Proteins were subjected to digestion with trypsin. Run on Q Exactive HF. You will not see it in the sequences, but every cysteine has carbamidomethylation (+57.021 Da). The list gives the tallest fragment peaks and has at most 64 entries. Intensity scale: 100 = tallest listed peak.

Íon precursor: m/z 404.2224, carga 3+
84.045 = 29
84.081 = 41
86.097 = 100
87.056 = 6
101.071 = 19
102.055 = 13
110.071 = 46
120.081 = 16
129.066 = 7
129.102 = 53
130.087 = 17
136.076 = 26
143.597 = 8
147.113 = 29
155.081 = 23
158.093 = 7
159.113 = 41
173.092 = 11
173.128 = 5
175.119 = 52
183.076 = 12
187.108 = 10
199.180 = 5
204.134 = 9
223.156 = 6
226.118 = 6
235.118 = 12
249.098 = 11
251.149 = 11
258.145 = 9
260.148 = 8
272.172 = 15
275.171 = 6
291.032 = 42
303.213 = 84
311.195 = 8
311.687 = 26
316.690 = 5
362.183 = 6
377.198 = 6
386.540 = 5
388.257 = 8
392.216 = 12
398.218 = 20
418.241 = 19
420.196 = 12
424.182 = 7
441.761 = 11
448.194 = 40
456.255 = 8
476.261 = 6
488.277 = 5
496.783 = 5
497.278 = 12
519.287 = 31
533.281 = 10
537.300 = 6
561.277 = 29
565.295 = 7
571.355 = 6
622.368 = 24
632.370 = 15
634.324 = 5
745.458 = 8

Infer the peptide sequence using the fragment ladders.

The precursor m/z of 404.2224 at charge 3+ translates to a neutral mass of 1209.645 Da.

From the C-terminus, the y series, with water plus one proton (19.018) as its origin:
y1 175.119: +156.101 = R
y2 303.213: +128.094 = K
y3 418.241: +115.028 = D
y4 519.287: +101.046 = T
y5 632.370: +113.083 = L/I
y6 745.458: +113.088 = L/I
Between the last y ion and the whole peptide (MH+): 465.19 = a gap, left open

So far the sequence reads [465.19 Da]LLTDKR, with masses in place of the unread parts. L stands for leucine or isoleucine, which have the same mass.

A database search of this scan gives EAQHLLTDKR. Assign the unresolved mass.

465.19: EAQH, 465.197 by calculation
The peptide's calculated mass is 1209.647 Da.

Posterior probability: 99%
Matched peaks: 175.119 -> y1, 303.213 -> y2, 418.241 -> y3, 519.287 -> y4, 260.148 -> y4++, 632.370 -> y5, 316.690 -> y5++, 745.458 -> y6, 441.761 -> y7++, 158.093 -> y1-NH3, 143.597 -> y2-NH3++, 496.783 -> y8-H2O++, 497.278 -> y8-NH3++, 183.076 -> b2-H2O, 448.194 -> b4-H2O, 561.277 -> b5-H2O, 102.055 -> a1, 173.092 -> a2, 398.218 -> prec-H2O+++, 223.156 -> int HL-CO, 251.149 -> int HL, 84.045 -> Imm-E-H2O, 84.081 -> Imm-K-NH3, 86.097 -> Imm-L/I, 101.071 -> Imm-Q, 110.071 -> Imm-H